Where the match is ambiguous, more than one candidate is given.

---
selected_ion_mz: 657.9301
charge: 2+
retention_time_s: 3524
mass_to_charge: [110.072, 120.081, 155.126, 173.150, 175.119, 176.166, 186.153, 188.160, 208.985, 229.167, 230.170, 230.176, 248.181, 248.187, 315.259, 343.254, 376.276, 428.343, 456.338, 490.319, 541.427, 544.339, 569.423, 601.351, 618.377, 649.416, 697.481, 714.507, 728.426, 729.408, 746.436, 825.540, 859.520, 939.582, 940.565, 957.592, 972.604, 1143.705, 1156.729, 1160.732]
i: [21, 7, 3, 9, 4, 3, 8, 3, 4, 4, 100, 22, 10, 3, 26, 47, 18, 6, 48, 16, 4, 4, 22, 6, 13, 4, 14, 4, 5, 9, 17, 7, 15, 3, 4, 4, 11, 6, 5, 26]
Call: (+229.16)-LLIQQNK(+229.16) 60%; alternatively (+229.16)-LLLQQNK(+229.16) 35%
Annotated peaks under the best match:
- 230.170: cleaved tag
- 456.338: b2
- 343.254: b1
- 315.259: a1
- 569.423: b3
- 376.276: y1
- 746.436: y4
- 490.319: y2
- 859.520: y5
- 697.481: b4
- 618.377: y3
- 972.604: y6
- 729.408: y4-NH3
- 825.540: b5
- 601.351: y3-NH3
- 428.343: a2
- 728.426: y4-H2O
- 541.427: a3
- 649.416: p-NH3++
- 939.582: b6

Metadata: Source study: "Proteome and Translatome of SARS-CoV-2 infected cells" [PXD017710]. Species sampled: Homo sapiens. Sample conditions: run type: fraction series; material: cells; fraction: 8. Proteins were digested with trypsin. The instrument was Q Exactive HF, and the fragmentation method was HCD.